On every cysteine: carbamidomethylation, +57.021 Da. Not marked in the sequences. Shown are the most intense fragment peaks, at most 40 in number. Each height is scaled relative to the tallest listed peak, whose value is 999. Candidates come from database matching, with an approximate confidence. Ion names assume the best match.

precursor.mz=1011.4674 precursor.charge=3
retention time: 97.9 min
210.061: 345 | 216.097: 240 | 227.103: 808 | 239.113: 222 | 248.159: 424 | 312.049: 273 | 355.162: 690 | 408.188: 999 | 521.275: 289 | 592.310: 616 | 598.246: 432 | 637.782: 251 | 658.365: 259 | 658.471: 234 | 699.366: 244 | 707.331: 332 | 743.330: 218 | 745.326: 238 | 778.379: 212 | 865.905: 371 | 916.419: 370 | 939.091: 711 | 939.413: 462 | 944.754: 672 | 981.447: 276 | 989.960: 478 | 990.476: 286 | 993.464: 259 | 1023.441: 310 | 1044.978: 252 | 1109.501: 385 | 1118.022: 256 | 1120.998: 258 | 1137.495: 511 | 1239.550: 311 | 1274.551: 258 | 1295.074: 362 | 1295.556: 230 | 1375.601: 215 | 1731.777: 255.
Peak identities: y_2 +TK at 248.159, y_3 +C at 408.188, y_4 +I at 521.275, y_5 +A at 592.310, y_6 +D at 707.331, y_7 +A at 778.379, y_9 +MN at 1023.441, y_10 +N at 1137.495, y_11 +H at 1274.551, y_11++ at 637.782, y_12 +T at 1375.601, y_13++ +N at 745.326, y_15++ +LQ at 865.905, y_16++ +T at 916.419, y_17++ +F at 989.960, y_19++ +QQ at 1118.022, y_21++ +NE at 1239.550, y_24+++ +PEQ at 944.754, y_17-NH3++ at 981.447, y_18-H2O++ at 1044.978, y_19-NH3++ at 1109.501, y_22-NH3++ at 1295.074, int. NT at 216.097, int. PE at 227.103, int. TH at 239.113, int. PEQ at 355.162, int. PEQNE at 598.246
Hits: {"SIPEQNEQQFTLQNTHNMNADAICTK": "99%"}
Mass error: +1.3 ppm | Protein: AP complex subunit beta (apb-1, Q9N4F3) | Protein positions: 861-886 | Protein's organism: Caenorhabditis elegans | Order taken from the database: S1-I2, P3-Q5, N6-E7, L12-Q13, M18-N19, T25-K26

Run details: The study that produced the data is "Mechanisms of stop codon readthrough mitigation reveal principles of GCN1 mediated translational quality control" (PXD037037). Species listed for the study: Caenorhabditis elegans and Homo sapiens. Protein digestion was performed with trypsin. Precursors were fragmented using HCD; instrument: Q Exactive HF.